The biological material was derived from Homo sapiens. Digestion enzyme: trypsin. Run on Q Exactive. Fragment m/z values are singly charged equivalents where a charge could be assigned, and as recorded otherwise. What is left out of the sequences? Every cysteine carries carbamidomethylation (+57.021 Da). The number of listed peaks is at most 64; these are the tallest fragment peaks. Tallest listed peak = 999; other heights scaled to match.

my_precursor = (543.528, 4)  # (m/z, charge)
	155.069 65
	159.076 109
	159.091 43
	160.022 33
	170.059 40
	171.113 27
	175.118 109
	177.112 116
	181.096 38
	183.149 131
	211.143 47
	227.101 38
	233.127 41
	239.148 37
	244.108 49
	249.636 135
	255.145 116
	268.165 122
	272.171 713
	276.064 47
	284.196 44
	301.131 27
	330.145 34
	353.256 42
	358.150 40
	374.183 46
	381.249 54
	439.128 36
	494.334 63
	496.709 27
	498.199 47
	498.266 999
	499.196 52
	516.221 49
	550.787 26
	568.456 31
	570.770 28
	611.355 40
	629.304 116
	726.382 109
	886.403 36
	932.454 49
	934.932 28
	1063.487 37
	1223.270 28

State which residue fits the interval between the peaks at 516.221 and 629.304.
Peak-to-peak difference 113.083; matches leucine or isoleucine (L/I), residue mass 113.084.

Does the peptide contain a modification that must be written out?
No, none.

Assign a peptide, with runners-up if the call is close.
SAGWNIPIGLLYCDLPEPR
Estimated probability: 99%

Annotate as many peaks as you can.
{"y1": 175.118, "y2": 272.171, "y4": 498.266, "y4^2+": 249.636, "y5": 611.355, "y6": 726.382, "y7": 886.403, "b2": 159.076, "b5": 516.221, "b6": 629.304, "y2-NH3": 255.145, "b5-NH3": 499.196, "internal IG": 171.113, "internal IP-CO": 183.149, "internal IP": 211.143, "internal PE": 227.101, "internal GW": 244.108, "internal PIG": 268.165, "internal CD": 276.064, "internal IGL": 284.196, "internal WN": 301.131, "internal GWN": 358.150, "internal IPIG": 381.249, "internal YCD": 439.128, "internal PIGLL": 494.334, "imm(W)": 159.091}